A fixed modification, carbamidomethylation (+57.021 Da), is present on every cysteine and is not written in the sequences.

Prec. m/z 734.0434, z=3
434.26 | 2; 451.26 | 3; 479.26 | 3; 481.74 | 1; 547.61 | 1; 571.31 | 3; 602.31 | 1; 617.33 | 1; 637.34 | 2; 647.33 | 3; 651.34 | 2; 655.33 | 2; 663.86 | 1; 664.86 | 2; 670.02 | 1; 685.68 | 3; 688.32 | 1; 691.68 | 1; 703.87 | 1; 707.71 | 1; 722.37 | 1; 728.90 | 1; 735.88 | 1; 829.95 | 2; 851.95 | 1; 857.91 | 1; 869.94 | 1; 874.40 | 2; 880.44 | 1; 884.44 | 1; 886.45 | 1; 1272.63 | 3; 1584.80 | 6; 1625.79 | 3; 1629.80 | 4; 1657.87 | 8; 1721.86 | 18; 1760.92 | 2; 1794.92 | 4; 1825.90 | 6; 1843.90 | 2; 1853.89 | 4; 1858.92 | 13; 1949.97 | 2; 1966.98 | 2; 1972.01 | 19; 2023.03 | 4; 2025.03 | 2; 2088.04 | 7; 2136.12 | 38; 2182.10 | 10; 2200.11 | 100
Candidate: IDLHHEELREPLM(ox)HSLSK
Reliability: confident
Other contenders: none
Molecular formula: C95H154N28O30S; Mass error: -1.0 ppm; Explained intensity: 67%; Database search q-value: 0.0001; Order not shown by the fragments: I1-D2, L8-E10, P11-M13, S17-K18
What each peak is:
434.26 y4
451.26 a4
479.26 b4
571.31 y5
663.86 y11++
874.40 b7
1272.63 b10
1584.80 y13
1629.80 b13
1657.87 y14-CH4SO
1721.86 y14
1794.92 y15-CH4SO
1825.90 a15
1853.89 b15
1858.92 y15
1949.97 b16-NH3
1966.98 b16
1972.01 y16
2023.03 y17-CH4SO
2200.11 precursor

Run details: The digesting enzyme was trypsin. The instrument was timsTOF Pro.